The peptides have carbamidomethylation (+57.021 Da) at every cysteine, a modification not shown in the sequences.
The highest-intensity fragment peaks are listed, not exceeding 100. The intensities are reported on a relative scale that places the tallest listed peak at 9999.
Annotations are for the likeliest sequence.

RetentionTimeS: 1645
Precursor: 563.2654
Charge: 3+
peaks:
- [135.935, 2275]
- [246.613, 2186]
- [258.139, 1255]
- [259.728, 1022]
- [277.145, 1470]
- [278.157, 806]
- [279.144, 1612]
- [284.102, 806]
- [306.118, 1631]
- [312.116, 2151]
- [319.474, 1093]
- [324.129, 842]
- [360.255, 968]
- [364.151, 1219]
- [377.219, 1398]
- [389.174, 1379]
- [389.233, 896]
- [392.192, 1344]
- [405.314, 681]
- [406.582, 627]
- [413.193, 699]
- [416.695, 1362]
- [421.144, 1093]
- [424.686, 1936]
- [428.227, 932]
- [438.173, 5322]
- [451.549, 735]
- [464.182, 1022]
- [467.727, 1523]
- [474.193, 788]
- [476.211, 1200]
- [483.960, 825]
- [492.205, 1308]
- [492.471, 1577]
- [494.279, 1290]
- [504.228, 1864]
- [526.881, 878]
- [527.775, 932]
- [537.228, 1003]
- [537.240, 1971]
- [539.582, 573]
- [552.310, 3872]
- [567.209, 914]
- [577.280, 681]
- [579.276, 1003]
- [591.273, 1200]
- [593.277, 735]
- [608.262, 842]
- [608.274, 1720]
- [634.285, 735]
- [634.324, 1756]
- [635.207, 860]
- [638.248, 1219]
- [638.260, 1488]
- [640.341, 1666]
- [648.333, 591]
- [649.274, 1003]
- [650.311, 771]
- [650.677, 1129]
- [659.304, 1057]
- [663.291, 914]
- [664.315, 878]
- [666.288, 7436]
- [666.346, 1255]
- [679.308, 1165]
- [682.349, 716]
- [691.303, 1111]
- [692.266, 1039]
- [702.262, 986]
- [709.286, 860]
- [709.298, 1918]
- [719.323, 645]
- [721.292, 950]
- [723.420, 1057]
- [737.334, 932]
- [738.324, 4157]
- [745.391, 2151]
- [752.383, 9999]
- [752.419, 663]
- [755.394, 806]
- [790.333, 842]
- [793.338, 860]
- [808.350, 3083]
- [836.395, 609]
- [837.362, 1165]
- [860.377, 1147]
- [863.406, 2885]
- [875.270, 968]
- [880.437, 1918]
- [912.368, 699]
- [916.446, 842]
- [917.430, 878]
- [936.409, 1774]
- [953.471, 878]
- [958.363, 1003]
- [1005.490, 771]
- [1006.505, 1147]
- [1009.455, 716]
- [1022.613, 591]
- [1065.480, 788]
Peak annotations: 306.118 [b3-H2O]; 324.129 [b3]; 364.151 [int(AEY)]; 389.233 [y3]; 421.144 [b4-NH3]; 438.173 [b4]; 467.727 [y8-NH3^2]; 492.205 [int(QAEY)]; 504.228 [b10^2]; 537.240 [b5]; 552.310 [y4]; 664.315 [y5-NH3]; 666.288 [b6]; 719.323 [b7-H2O]; 737.334 [b7]; 752.383 [y6]; 790.333 [b8-H2O]; 808.350 [b8]; 863.406 [y7-NH3]; 880.437 [y7]; 936.409 [b9]; 1005.490 [y9-NH3]
Best match: GHENVEAAQAEYIEK
Chance of being right: 99%
Other candidates: none in contention
PTMs: none | Molecular formula: C72H110N20O27 | Precursor error: -6.2 ppm | Intensity explained: 37% | Protein: Propionyl-CoA carboxylase beta chain, mitochondrial (PCCB, P05166) | Observed mass: 1686.774 Da | Order not shown by the fragments: G1-E3, I13-K15

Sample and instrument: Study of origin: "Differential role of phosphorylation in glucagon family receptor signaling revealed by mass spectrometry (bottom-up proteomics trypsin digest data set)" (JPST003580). Origin (species): Homo sapiens. The sample: strain: FreeStyle 293-F; material: cells; treatment: vehicle (DMSO); time: 10 min. Proteins were proteolysed with trypsin.